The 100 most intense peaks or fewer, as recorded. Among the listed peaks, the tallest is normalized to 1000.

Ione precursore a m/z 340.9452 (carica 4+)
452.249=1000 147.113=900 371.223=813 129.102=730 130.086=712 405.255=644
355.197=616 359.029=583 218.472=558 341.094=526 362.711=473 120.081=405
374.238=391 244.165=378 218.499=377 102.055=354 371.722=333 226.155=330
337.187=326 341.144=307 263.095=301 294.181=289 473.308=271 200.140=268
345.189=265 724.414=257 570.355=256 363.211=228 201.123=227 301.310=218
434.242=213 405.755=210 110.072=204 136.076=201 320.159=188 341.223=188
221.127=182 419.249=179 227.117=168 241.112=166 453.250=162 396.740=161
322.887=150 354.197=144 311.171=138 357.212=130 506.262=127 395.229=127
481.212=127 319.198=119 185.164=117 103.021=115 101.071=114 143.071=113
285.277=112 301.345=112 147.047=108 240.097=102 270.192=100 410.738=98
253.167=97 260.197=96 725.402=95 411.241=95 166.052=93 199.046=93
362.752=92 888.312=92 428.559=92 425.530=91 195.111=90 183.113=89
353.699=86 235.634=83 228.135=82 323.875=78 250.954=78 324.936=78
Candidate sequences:
1. IRKPNDIETFK | 0.99
Modified residues: none | Molecular formula: C61H101N17O18 | Calculated mass: 1359.7510 Da | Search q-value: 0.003 | Source protein: Leucine-rich glioma-inactivated protein 1 (Lgi1, Q9JIA1) | Precursor neutral mass: 1359.752 Da
Interpreted peaks:
immonium E	102.055
immonium F	120.081
y1-H2O	129.102
y1-NH3	130.086
y1	147.113
b2-NH3	253.167
b2	270.192
y2	294.181
b6-H2O++	353.699
b6-NH3++	354.197
b6++	362.711
b6++ 13C	363.211
y3	395.229
b7-NH3++	410.738
b7-NH3++ 13C	411.241
b7++	419.249
y4-H2O	506.262
b6	724.414

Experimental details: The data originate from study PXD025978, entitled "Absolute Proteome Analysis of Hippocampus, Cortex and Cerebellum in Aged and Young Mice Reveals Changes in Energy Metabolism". Origin (species): Mus musculus. Recorded for this sample: strain: C57BL/10J; extract: SDS lysate, MED FASP LysC and trypsin digest. Protein cleavage by trypsin. Instrument: Q Exactive HF; fragmentation: HCD.